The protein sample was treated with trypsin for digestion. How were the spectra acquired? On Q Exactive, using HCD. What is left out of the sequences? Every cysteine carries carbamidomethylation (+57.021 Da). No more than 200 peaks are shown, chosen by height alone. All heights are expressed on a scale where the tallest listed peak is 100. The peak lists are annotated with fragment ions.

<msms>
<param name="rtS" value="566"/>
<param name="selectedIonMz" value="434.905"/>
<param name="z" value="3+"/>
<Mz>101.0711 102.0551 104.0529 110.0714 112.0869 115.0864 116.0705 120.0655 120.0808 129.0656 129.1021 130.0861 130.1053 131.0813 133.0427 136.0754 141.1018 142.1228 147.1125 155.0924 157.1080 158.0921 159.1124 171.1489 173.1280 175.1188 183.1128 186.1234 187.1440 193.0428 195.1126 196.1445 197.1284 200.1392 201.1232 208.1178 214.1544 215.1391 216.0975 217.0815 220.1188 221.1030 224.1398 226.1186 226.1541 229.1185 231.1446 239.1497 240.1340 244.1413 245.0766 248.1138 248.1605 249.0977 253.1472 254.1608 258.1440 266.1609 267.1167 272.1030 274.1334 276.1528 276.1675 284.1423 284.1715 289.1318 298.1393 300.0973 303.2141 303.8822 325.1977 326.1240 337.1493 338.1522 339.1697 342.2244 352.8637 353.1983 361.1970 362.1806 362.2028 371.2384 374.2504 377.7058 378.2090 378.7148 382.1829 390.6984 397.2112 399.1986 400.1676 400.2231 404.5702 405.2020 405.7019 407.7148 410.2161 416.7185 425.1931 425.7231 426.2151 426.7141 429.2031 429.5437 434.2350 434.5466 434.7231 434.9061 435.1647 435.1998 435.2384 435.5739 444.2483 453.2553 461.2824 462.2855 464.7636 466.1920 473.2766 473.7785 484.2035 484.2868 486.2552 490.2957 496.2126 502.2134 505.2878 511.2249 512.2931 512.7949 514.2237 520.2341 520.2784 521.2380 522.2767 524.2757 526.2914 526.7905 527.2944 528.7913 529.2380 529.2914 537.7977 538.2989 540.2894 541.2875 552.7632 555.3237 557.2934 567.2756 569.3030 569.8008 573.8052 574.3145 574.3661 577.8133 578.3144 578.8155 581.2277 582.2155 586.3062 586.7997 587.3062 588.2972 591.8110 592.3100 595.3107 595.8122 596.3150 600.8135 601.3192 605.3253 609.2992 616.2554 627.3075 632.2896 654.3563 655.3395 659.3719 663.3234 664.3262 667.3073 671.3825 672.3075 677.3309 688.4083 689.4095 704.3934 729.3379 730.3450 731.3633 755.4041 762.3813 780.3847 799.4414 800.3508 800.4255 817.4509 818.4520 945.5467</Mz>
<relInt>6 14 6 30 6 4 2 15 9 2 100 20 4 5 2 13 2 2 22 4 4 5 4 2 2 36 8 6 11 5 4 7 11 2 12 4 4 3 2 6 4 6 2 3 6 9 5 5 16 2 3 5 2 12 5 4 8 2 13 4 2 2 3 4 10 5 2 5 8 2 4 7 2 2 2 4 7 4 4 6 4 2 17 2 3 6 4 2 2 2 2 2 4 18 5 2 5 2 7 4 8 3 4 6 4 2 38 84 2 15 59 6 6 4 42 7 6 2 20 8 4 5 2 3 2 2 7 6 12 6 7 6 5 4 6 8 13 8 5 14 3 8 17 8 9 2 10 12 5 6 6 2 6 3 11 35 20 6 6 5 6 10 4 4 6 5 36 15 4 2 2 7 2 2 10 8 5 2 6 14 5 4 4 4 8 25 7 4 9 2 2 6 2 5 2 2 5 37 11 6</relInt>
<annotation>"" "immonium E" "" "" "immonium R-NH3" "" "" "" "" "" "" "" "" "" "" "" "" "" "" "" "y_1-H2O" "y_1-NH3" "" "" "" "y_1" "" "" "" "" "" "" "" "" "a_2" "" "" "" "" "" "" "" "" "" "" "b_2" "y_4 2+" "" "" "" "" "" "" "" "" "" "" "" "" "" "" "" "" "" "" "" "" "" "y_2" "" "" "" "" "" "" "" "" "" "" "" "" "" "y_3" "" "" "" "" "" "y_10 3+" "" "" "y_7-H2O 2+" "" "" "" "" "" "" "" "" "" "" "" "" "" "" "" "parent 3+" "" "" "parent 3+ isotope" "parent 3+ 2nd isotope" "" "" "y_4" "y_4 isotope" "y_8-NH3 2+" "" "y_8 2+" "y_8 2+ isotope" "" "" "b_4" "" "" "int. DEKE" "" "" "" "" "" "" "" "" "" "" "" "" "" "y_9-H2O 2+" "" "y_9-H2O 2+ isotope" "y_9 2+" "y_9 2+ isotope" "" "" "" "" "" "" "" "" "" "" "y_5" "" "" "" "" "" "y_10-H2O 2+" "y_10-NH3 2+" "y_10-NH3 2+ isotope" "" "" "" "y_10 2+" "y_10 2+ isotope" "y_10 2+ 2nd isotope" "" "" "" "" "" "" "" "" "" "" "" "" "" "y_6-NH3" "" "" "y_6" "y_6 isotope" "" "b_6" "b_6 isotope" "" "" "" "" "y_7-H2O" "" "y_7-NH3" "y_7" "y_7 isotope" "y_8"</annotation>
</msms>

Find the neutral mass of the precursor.
Neutral mass: 1301.693 Da; formula: (m/z − 1.00728) × 3.

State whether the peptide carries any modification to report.
No modification to report.

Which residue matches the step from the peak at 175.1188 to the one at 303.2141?
A gap of 128.0953 fits lysine (K), residue mass 128.0950.

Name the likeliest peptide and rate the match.
LDEKENLSAKR (0.99)